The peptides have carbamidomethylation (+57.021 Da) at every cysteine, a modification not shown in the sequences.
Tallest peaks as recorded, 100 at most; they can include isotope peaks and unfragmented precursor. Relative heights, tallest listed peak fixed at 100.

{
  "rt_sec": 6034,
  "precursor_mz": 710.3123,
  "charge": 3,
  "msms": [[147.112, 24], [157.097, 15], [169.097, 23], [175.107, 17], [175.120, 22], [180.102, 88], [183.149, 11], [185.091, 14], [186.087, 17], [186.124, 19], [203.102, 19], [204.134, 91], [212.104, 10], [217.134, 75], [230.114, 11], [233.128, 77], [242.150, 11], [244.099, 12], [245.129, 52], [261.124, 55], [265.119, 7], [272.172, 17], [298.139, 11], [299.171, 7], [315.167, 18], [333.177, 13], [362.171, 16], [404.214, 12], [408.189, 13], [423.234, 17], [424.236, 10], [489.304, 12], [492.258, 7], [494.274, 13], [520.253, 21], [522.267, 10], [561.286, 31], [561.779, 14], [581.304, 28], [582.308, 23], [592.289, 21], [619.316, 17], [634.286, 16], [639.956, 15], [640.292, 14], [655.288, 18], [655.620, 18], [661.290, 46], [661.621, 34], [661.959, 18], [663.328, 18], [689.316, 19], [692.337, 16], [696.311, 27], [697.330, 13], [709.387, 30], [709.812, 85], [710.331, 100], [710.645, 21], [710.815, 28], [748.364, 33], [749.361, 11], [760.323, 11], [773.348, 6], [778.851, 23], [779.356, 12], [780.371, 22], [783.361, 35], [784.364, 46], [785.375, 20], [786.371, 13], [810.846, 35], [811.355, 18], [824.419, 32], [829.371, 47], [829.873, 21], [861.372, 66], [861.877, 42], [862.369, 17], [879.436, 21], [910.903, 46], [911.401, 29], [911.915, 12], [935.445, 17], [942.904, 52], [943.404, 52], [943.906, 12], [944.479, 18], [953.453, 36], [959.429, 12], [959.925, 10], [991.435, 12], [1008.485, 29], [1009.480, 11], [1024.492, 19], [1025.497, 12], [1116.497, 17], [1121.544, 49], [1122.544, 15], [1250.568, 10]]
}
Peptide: not identified
Measured neutral mass: 2127.915 Da

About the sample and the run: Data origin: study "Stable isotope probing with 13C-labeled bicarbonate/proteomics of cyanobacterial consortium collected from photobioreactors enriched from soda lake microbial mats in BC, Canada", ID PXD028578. In terms of species, the sample is from Phormidium sp. OSCR. The digesting enzyme was trypsin. MS2 spectra: HCD, acquired on Q Exactive.